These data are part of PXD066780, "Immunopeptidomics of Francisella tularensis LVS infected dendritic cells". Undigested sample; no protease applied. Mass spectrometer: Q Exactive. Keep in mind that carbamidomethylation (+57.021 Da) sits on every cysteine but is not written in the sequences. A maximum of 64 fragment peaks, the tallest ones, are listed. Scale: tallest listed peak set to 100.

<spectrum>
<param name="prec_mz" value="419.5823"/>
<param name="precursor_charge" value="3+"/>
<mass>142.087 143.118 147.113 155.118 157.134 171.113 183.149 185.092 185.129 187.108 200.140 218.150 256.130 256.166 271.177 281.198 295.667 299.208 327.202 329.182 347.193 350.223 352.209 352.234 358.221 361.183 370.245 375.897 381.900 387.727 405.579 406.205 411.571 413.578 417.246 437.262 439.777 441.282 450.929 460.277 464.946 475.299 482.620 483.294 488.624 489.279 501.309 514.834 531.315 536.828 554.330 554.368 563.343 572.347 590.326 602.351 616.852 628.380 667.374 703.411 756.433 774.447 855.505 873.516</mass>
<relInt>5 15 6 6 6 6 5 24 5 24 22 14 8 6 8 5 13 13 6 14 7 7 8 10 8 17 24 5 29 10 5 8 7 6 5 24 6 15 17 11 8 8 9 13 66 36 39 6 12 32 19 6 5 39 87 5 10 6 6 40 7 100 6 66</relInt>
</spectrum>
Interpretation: (ac)-AAAKVALTKRAD (near certain)
Chemical formula: C54H97N17O17; Theoretical neutral mass: 1255.7248 Da; Mass error: +0.2 ppm; Bond coverage: 9 of 11; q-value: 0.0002; Protein match: Electrogenic aspartate/glutamate antiporter SLC25A13, mitochondrial (Slc25a13, Q9QXX4); Protein's organism: Mus musculus; Neutral mass: 1255.725 Da; Stretches of unproven order: R10-D12
Annotation:
mz,ion
143.118,int. VA-CO
157.134,int. AL-CO
171.113,int. VA
185.092,b2
185.129,int. AL
200.140,int. AK
256.130,b3
271.177,int. AAK
295.667,y5²⁺
299.208,int. AKV
352.209,y6²⁺
358.221,y10³⁺
361.183,y3
370.245,int. AAKV
381.900,y11³⁺
387.727,y7²⁺
413.578,p-H2O³⁺
437.262,y8²⁺
439.777,b9-H2O²⁺
483.294,b5
489.279,y4
501.309,y9²⁺
536.828,y10²⁺
554.330,b6
563.343,y11-H2O²⁺
572.347,y11²⁺
590.326,y5
703.411,y6
756.433,y7-H2O
774.447,y7
855.505,y8-H2O
873.516,y8